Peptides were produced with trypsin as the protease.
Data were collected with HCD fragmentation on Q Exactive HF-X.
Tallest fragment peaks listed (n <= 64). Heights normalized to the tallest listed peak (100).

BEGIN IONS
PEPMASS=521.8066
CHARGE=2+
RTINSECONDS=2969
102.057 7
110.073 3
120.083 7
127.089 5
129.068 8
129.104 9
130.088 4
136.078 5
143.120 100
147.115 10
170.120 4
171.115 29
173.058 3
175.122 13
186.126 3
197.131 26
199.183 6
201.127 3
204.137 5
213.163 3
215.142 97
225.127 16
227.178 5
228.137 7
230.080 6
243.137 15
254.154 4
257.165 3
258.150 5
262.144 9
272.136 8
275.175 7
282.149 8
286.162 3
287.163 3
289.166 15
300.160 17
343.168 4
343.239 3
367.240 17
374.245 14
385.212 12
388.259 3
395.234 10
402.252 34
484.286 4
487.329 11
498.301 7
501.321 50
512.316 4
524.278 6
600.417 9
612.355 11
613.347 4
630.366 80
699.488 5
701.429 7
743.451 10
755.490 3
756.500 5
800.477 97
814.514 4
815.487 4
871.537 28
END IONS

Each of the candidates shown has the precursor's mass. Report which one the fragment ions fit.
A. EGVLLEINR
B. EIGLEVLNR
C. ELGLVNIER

B

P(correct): 99%
Matched peaks: y1 = 175.12, y2 = 289.17, y3 = 402.25, y4 = 501.32, y5 = 630.37, y6 = 743.45, y7 = 800.48, b2 = 243.14, b3 = 300.16, y2-NH3 = 272.14, y5-H2O = 612.36, b2-H2O = 225.13, b3-H2O = 282.15, b4-H2O = 395.23, b5-H2O = 524.28, a1 = 102.06, a2 = 215.14, IG-CO internal = 143.12, IG internal = 171.12, VL internal = 213.16, LN internal = 228.14